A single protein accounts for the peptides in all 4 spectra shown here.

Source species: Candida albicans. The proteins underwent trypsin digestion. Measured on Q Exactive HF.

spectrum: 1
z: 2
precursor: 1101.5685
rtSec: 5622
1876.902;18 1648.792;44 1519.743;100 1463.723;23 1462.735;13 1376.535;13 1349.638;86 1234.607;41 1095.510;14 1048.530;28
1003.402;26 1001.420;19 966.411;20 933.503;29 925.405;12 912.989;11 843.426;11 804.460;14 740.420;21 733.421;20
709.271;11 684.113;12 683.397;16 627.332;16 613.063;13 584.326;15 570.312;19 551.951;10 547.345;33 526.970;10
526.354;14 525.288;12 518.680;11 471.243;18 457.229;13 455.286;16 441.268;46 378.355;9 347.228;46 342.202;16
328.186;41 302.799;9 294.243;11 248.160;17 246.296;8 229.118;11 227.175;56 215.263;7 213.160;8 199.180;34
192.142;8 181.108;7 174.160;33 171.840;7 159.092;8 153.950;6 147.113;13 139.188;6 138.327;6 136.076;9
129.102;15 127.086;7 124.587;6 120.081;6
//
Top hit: ILVDLEGLDWDEAWSIVTK (confidence 0.99)
Peak assignments: 147.113 -> y1+, 248.160 -> y2+, 347.228 -> y3+, 547.345 -> y5+, 733.421 -> y6+, 804.460 -> y7+, 933.503 -> y8+, 1048.530 -> y9+, 1234.607 -> y10+, 1349.638 -> y11+, 1519.743 -> y13+, 1648.792 -> y14+, 1876.902 -> y16+, 227.175 -> b2+, 441.268 -> b4+, 683.397 -> b6+, 740.420 -> b7+, 129.102 -> y1-H2O+, 199.180 -> a2+, 213.160 -> internal-LV, 229.118 -> internal-DL, 328.186 -> internal-LVD, 457.229 -> internal-VDLE, 159.092 -> imm(W)

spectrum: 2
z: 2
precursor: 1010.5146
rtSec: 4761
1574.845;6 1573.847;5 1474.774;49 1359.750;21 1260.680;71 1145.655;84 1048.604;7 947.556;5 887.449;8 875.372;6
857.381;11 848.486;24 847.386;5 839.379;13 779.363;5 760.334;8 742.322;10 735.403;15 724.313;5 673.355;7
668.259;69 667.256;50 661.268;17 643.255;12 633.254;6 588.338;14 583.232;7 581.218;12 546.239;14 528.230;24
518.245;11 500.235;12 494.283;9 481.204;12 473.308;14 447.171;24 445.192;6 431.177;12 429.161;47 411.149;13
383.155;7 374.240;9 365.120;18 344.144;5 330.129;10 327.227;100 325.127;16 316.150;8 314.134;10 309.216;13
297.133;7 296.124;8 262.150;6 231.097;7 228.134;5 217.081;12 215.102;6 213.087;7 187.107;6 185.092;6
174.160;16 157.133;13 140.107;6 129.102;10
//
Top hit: ETTDVDVDPTVLFDVQVK (confidence 0.99)
Peak assignments: 374.240 -> y3+, 473.308 -> y4+, 588.338 -> y5+, 735.403 -> y6+, 848.486 -> y7+, 947.556 -> y8+, 1048.604 -> y9+, 1145.655 -> y10+, 1260.680 -> y11+, 1359.750 -> y12+, 1474.774 -> y13+, 1573.847 -> y14+, 231.097 -> b2+, 447.171 -> b4+, 546.239 -> b5+, 661.268 -> b6+, 760.334 -> b7+, 129.102 -> y1-H2O+, 213.087 -> b2-H2O+, 314.134 -> b3-H2O+, 429.161 -> b4-H2O+, 528.230 -> b5-H2O+, 643.255 -> b6-H2O+, 742.322 -> b7-H2O+, 518.245 -> a5+, 187.107 -> internal-DV-CO, 215.102 -> internal-DV, 217.081 -> internal-TD, 228.134 -> internal-VQ, 316.150 -> internal-TDV, 330.129 -> internal-DVD, 431.177 -> internal-TDVD, 673.355 -> internal-PTVLFD, 1574.845 -> y14+ isotope

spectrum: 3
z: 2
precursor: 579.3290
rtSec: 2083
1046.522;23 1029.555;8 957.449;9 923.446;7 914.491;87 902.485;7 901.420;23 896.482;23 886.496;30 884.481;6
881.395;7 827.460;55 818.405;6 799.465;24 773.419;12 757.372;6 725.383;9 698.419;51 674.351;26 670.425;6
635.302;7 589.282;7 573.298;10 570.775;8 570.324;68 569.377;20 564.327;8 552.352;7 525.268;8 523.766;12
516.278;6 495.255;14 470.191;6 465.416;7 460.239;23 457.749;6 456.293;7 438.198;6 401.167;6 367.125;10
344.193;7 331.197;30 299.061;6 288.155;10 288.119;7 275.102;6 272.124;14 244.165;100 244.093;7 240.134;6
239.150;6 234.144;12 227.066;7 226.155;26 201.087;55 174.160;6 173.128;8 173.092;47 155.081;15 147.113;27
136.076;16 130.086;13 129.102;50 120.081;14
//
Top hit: RVSIIEESPK (confidence 0.99)
Peak assignments: 147.113 -> y1+, 244.165 -> y2+, 331.197 -> y3+, 460.239 -> y4+, 589.282 -> y5+, 902.485 -> y8+, 456.293 -> b4+, 569.377 -> b5+, 698.419 -> b6+, 827.460 -> b7+, 914.491 -> b8+, 457.749 -> b8++, 129.102 -> y1-H2O+, 130.086 -> y1-NH3+, 226.155 -> y2-H2O+, 239.150 -> b2-NH3+, 552.352 -> b5-NH3+, 896.482 -> b8-H2O+, 670.425 -> a6+, 799.465 -> a7+, 886.496 -> a8+, 570.324 -> p-H2O++

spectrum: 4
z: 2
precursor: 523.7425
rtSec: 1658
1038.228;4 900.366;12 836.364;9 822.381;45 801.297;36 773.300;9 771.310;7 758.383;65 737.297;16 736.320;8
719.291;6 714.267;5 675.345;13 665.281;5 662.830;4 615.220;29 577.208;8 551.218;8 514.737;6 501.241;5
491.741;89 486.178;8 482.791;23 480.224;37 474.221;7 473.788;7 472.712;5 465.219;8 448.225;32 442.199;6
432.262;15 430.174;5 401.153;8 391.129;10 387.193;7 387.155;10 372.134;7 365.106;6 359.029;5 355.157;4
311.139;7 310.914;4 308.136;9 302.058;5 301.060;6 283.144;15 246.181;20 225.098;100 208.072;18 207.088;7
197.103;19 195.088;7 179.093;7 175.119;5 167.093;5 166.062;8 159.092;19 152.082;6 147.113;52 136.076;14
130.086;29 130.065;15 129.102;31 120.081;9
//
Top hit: SHM(ox)NEWVK (confidence 0.90)
Peak assignments: 147.113 -> y1+, 246.181 -> y2+, 432.262 -> y3+, 675.345 -> y5+, 822.381 -> y6+, 480.224 -> y7++, 225.098 -> b2+, 372.134 -> b3+, 486.178 -> b4+, 615.220 -> b5+, 801.297 -> b6+, 401.153 -> b6++, 900.366 -> b7+, 129.102 -> y1-H2O+, 130.086 -> y1-NH3+, 758.383 -> y6-CH4SO+, 448.225 -> y7-CH4SO++, 207.088 -> b2-H2O+, 308.136 -> b3-CH4SO+, 551.218 -> b5-CH4SO+, 737.297 -> b6-CH4SO+, 836.364 -> b7-CH4SO+, 197.103 -> a2+, 773.300 -> a6+, 491.741 -> p-CH4SO++, 514.737 -> p-H2O++, 391.129 -> internal-M(ox)NE, 430.174 -> internal-NEW, 577.208 -> internal-M(ox)NEW, 159.092 -> imm(W)

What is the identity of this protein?
Alpha-1,4 glucan phosphorylase (GPH1, A0A1D8PQQ3).

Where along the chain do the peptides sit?
ILVDLEGLDWDEAWSIVTK (400-418), RVSIIEESPK (475-484), ETTDVDVDPTVLFDVQVK (602-619), SHMNEWVK (860-867).

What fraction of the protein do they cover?
They cover 6% of the protein, 55 of its 900 residues.